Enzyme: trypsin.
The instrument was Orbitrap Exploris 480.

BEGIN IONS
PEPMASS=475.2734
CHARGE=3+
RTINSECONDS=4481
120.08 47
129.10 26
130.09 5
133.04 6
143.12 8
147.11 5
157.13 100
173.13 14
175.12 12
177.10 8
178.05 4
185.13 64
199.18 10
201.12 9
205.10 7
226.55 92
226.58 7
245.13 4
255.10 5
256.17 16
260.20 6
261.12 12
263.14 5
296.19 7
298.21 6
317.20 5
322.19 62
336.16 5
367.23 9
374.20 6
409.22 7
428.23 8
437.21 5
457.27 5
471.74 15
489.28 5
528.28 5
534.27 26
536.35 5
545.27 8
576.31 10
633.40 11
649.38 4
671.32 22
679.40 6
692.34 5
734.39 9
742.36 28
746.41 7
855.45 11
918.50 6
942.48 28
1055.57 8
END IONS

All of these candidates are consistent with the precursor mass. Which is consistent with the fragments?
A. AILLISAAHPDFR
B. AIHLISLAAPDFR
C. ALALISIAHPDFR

Choice C, ALALISIAHPDFR.

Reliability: 0.99
Explained peaks: {"120.08": "imm(F)", "157.13": "a2", "173.13": "internal-IS-CO", "175.12": "y1", "185.13": "b2", "201.12": "internal-IS", "256.17": "b3", "298.21": "internal-LAL", "322.19": "y2", "336.16": "y5^2+", "409.22": "internal-SIAH", "428.23": "y7^2+", "437.21": "y3", "471.74": "y8^2+", "528.28": "y9^2+", "534.27": "y4", "576.31": "y10-NH3^2+", "671.32": "y5", "742.36": "y6", "855.45": "y7", "942.48": "y8", "1055.57": "y9"}
Likely interfering peptide: DGKPFFTPYIIK, charge 3, m/z 475.93; its peaks: y1 147.11, y2 260.20, y4 536.35, b5 545.27, y5 633.40, b6 692.34